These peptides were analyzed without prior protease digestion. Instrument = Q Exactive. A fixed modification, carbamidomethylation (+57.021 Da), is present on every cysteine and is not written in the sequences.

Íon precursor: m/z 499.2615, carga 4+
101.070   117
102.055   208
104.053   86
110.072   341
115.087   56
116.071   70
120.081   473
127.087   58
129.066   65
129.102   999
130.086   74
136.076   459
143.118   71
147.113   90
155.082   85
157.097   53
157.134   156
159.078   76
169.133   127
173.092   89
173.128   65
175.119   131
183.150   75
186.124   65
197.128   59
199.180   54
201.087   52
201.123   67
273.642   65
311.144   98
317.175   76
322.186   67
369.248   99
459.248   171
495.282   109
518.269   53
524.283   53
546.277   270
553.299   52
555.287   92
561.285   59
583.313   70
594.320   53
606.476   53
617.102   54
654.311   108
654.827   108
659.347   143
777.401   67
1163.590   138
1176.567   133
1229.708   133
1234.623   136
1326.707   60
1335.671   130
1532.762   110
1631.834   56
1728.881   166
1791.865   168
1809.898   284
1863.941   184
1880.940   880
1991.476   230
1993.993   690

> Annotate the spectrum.
y1 = 175.12, y2 = 322.19, y3 = 459.25, y4 = 546.28, y4^2+ = 273.64, y12^3+ = 518.27, y14 = 1809.90, y15 = 1880.94, b9^2+ = 553.30, b10 = 1234.62, b11 = 1335.67, y14-H2O = 1791.87, b5-H2O = 561.29, a2 = 157.13, Q immonium = 101.07, E immonium = 102.06, H immonium = 110.07, F immonium = 120.08

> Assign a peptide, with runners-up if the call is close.
LAEQHRQIEETLSHFR, confident, 99%

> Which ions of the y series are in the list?
y1, y2, y3, y4, y12, y14 and y15.

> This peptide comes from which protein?
Hexokinase-1 (Hk1, P17710), residues 519 to 534.

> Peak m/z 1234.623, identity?
Peak m/z 1234.623 -> b10: the first 10 residues (LAEQHRQIEE), charge 1+.